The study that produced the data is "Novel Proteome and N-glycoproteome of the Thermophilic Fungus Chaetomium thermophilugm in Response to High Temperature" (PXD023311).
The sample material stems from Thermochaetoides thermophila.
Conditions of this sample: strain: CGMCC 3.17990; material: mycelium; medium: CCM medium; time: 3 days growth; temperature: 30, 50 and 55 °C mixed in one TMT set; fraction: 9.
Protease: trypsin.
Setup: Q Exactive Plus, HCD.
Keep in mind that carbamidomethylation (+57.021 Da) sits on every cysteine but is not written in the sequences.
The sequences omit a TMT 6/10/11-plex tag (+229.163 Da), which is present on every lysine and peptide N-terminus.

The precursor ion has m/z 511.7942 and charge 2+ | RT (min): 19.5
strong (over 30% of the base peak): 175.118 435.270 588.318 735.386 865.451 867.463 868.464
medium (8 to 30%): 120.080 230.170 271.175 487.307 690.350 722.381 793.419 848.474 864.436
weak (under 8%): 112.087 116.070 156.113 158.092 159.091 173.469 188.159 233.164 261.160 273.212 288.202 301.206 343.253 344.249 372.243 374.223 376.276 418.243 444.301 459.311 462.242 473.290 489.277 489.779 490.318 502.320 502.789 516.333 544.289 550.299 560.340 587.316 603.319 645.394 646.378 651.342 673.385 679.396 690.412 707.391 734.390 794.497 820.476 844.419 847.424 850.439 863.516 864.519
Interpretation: AATDFLR 99%
Formula: C43[13C]4H76N11[15N]O13
Monoisotopic mass: 1021.5759 Da
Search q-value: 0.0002
Source protein: Importin N-terminal domain-containing protein (CTHT_0061850, G0SFF4)
Protein positions: 381-387
Species: Chaetomium thermophilum
Order taken from the database: none
Peak assignments: imm R-NH3 at 112.087 | imm F at 120.080 | y1-NH3 at 158.092 | y1 at 175.118 | intact tag at 230.170 | internal FL-CO at 233.164 | internal FL at 261.160 | y2-NH3 at 271.175 | a1 at 273.212 | y2 at 288.202 | b1 at 301.206 | a2 at 344.249 | b2 at 372.243 | y3-NH3 at 418.243 | y3 at 435.270 | b3 at 473.290 | parent-H2O^2 at 502.789 | y4 at 550.299 | b4 at 588.318 | y5 at 651.342 | a5 at 707.391 | y6 at 722.381 | b5 at 735.386 | a6 at 820.476 | b6 at 848.474